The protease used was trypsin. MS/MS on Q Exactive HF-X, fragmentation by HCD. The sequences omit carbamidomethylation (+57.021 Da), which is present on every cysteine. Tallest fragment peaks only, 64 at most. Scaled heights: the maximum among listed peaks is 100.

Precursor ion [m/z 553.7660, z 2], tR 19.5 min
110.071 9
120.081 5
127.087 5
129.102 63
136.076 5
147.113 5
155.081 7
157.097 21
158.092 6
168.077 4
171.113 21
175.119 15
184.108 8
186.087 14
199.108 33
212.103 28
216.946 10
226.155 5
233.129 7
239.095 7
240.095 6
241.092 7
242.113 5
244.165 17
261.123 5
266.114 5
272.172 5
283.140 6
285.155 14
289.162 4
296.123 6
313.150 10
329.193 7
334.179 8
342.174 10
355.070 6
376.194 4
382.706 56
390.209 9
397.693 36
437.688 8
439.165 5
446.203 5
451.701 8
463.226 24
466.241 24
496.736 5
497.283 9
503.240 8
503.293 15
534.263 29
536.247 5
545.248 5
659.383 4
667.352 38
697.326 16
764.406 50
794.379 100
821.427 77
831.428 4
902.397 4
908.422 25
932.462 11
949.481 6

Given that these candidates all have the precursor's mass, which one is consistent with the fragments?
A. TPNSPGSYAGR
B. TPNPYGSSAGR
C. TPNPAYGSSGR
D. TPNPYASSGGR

Answer: D
Ion types: b and y; matched: 8 for A, 10 for B, 9 for C and 12 for D.

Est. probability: 99%
Annotation: imm. Y at 136.08 | y1-NH3 at 158.09 | a2 at 171.11 | y1 at 175.12 | b2 at 199.11 | a3 at 285.16 | y3 at 289.16 | b3-NH3 at 296.12 | b3 at 313.15 | y4 at 376.19 | y8 2+ at 397.69 | y5-NH3 at 446.20 | y5 at 463.23 | y10 2+ at 503.24 | y6 at 534.26 | precursor-NH3 2+ at 545.25 | y7 at 697.33 | y8 at 794.38 | y9 at 908.42